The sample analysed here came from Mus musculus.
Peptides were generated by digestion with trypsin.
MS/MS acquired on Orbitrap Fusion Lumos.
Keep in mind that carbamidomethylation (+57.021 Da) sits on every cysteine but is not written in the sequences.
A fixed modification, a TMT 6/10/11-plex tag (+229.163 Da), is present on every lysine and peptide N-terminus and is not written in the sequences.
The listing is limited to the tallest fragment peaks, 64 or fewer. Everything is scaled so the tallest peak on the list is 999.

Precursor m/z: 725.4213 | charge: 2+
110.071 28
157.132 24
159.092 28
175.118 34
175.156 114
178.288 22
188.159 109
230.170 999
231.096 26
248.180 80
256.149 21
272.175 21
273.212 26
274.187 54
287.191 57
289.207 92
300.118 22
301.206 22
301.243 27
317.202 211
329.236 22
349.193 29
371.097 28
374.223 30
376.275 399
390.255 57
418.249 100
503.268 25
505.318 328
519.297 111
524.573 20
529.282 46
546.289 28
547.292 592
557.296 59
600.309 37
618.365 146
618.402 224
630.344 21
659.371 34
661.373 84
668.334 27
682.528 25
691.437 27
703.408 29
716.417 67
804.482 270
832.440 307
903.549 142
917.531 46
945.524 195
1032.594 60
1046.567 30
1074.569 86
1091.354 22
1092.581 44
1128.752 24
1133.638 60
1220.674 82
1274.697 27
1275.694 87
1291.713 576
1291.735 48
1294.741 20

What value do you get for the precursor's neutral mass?
1448.828 Da, calculated as (m/z − 1.00728) × 2.

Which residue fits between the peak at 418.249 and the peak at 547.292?
Taking the difference yields 129.043, in agreement with glutamate (E), residue mass 129.043.

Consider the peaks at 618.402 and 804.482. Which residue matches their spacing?
Difference 186.080, in line with tryptophan (W) (residue mass 186.079).

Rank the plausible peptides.
STEVWIEK
Reliability: 0.99
Other possibilities: none

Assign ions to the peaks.
159.092 = imm(W) | 230.170 = tag ion | 231.096 = internal-TE | 289.207 = a1+ | 317.202 = b1+ | 376.275 = y1+ | 390.255 = a2+ | 418.249 = b2+ | 505.318 = y2+ | 519.297 = a3+ | 529.282 = b3-H2O+ | 547.292 = b3+ | 618.402 = y3+ | 716.417 = p-H2O++ | 804.482 = y4+ | 832.440 = b5+ | 903.549 = y5+ | 917.531 = a6+ | 945.524 = b6+ | 1032.594 = y6+ | 1046.567 = a7+ | 1074.569 = b7+ | 1133.638 = y7+

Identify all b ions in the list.
b1, b2, b3, b5, b6 and b7.

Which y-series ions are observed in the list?
y1, y2, y3, y4, y5, y6 and y7.

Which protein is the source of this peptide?
Nesprin-2 (Syne2, Q6ZWQ0), residues 3786 to 3793.

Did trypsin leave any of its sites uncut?
None were missed.